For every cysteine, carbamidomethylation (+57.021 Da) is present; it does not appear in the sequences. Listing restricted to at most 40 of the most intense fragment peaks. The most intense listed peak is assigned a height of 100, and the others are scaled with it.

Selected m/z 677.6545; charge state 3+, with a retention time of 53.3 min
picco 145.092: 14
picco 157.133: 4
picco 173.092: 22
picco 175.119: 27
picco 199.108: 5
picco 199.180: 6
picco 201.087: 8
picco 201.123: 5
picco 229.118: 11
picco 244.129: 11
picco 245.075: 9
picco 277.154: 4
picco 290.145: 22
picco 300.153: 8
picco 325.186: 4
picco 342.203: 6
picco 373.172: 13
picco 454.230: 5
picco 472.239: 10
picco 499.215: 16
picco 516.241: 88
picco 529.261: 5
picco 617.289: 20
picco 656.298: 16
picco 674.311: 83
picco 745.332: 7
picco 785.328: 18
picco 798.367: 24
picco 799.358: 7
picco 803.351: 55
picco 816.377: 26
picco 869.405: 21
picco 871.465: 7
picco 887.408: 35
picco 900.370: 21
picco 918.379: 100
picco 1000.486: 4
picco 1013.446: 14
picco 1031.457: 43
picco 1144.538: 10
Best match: TAAEVADSAALLN[Deamidated]EGTPEDR
How sure: very high
Other contenders: none close
Modified residues: deamidation on N13
Elemental formula: C83H135N23O36
Precursor error: -1.1 ppm
Bonds covered: 15 of 19
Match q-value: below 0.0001
Protein's organism: Sordaria macrospora
Order not fixed by the main ion series: T1-A2, A6-S8, P17-E18
Peak assignments: b2 at 173.09; y1 at 175.12; int. TP at 199.11; int. AE at 201.09; int. EV-28 at 201.12; int. EV at 229.12; b3 at 244.13; int. N[Deamidated]E at 245.08; y2 at 290.15; int. AEV at 300.15; int. LLN[Deamidated] at 342.20; b4 at 373.17; b5-18 at 454.23; b5 at 472.24; y4-17 at 499.22; y4 at 516.24; y5 at 617.29; y6-18 at 656.30; y6 at 674.31; b8 at 745.33; b9-18 at 798.37; y7 at 803.35; b9 at 816.38; b10-18 at 869.41; b10 at 887.41; y8-18 at 900.37; y8 at 918.38; b11 at 1000.49; y9-18 at 1013.45; y9 at 1031.46; y10 at 1144.54

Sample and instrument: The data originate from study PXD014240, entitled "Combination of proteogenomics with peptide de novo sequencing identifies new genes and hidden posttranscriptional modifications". This one is from Sordaria macrospora. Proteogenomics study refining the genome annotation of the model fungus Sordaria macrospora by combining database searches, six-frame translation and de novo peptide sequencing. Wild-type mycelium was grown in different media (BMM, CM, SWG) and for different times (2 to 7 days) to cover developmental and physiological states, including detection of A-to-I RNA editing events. Recorded for this sample: strain: R19027 (wild type); genotype: wild type; genome: PRJNA391581; material: mycelium; time: 7 days; medium: BMM liquid medium; method: trypsin digestion, pH 8. Proteins were proteolysed with trypsin.